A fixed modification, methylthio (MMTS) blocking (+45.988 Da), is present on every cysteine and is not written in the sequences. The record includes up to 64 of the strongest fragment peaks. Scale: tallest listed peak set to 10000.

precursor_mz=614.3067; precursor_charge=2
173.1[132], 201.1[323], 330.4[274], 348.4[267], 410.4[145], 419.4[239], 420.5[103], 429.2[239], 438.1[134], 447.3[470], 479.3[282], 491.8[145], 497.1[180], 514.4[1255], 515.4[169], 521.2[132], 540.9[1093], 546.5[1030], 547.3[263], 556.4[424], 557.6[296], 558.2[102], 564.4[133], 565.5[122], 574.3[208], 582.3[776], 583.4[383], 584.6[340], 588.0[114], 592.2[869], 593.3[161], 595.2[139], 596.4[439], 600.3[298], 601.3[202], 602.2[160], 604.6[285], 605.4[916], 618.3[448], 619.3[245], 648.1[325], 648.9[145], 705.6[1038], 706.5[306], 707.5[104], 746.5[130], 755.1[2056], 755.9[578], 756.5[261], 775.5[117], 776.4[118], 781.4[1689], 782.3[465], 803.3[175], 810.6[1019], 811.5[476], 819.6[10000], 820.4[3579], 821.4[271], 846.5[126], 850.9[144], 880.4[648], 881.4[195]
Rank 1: LSM(ox)VYPTSTGR (0.99)
Mods: oxidation on M3; Chemical formula: C52H86N14O18S; Monoisotopic mass: 1226.5965 Da; Precursor mass error: +1.9 ppm; Backbone bonds with an ion: 4 of 10
Annotated peaks: b2 at 201.1 | b4-H2O at 429.2 | b4 at 447.3 | y9^2+ at 514.4 | a5 at 582.3 | b5-H2O at 592.2 | b5-H2O iso1 at 593.3 | y6-H2O at 600.3 | prec-H2O^2+ at 605.4 | y6 at 618.3 | y7 at 781.4 | y7 iso1 at 782.3 | y8 at 880.4 | y8 iso1 at 881.4

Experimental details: Sample organism: Bemisia tabaci. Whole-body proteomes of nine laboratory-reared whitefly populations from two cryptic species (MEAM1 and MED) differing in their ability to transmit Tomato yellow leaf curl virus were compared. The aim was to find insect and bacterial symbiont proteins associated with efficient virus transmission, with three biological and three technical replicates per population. Conditions of this sample: material: whole adult insects; medium: cotton seedlings. Protease: trypsin. The experiment used LTQ Orbitrap Velos as its mass spectrometer. Fragment masses are of low resolution, good to about 0.5 m/z.